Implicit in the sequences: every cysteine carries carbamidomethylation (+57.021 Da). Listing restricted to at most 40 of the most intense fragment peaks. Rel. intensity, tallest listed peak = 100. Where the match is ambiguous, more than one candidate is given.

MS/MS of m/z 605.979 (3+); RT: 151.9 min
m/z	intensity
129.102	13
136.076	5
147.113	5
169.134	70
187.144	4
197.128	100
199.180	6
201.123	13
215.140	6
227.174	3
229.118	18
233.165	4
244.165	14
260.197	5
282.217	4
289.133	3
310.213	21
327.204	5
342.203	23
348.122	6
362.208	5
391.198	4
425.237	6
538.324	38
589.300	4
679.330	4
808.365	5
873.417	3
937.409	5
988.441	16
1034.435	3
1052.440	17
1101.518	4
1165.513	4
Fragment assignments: 197.128: b2, 169.134: a2, 538.324: b5, 342.203: internal ILD, 310.213: b3, 229.118: internal LD, 1052.440: y8, 988.441: y8-CH4SO, 244.165: y2, 129.102: y1-H2O, 201.123: internal LD-CO, 199.180: internal IL-CO, 147.113: y1, 808.365: y6, 937.409: y7, 327.204: y3-CH4SO, 1165.513: y9, 391.198: y3, 679.330: y5, 1101.518: y9-CH4SO, 282.217: a3, 1034.435: y8-H2O, 227.174: internal IL, 289.133: internal CK, 873.417: y7-CH4SO
Leading candidate: (+26.02)-LGILDLLDEECKM(+15.99)PK
Confidence: 90%
Also possible: none found
Modified residues: an acetaldehyde adduct on the N-terminus and oxidation on M13
Calculated monoisotopic mass: 1814.9158 Da
Bonds covered: 11 of 14
Source protein: Unconventional myosin-Va (Myo5a, Q99104)
Protein positions: 503-517
Neutral mass: 1814.915 Da
Residues whose order the peaks leave open: L1-G2, L4-D5, C11-K12

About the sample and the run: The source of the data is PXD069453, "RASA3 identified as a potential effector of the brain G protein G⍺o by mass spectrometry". Derived from Mus musculus. Conditions of this sample: material: whole brain lysate immunoprecipitate; treatment: control IgG IP; extract: gel plug in-gel tryptic digest. Digestion was done with trypsin. The instrument in this experiment was Q Exactive Plus.